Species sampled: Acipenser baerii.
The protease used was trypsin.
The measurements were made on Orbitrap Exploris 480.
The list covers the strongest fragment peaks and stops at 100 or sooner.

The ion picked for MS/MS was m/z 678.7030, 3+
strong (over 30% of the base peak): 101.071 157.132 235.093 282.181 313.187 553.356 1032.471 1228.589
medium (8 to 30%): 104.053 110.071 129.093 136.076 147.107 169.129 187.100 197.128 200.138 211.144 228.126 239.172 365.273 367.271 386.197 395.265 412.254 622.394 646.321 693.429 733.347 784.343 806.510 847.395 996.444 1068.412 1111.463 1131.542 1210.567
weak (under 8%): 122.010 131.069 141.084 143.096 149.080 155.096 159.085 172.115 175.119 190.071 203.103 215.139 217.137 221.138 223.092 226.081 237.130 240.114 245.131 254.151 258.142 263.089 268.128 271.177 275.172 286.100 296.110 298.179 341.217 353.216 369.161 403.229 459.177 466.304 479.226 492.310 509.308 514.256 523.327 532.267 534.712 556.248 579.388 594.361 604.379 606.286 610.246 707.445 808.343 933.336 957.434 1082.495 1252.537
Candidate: AIQVPLALPVGQNSNEQQK
Chance of being right: 99%
Modifications: none; Error: -1.7 ppm; Share of listed intensity explained: 51%; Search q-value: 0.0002; Order not fixed by the main ion series: A1-Q3, G11-Q12, Q18-K19
Peak assignments: y2 = 275.17, y3 = 403.23, y4 = 532.27, y5 = 646.32, y6 = 733.35, y7 = 847.40, y9 = 1032.47, y10 = 1131.54, y11 = 1228.59, b3 = 313.19, b4 = 412.25, b5 = 509.31, b6 = 622.39, b7 = 693.43, b8 = 806.51, y2-NH3 = 258.14, y3-NH3 = 386.20, y4-H2O = 514.26, y8-H2O = 957.43, y8-H2O++ = 479.23, y11-H2O = 1210.57, y11-NH3++ = 606.29, b6-H2O = 604.38, a2 = 157.13, int. PVG = 254.15, int. PLA = 282.18, int. IQV = 341.22, int. PLAL = 395.27, imm. Q = 101.07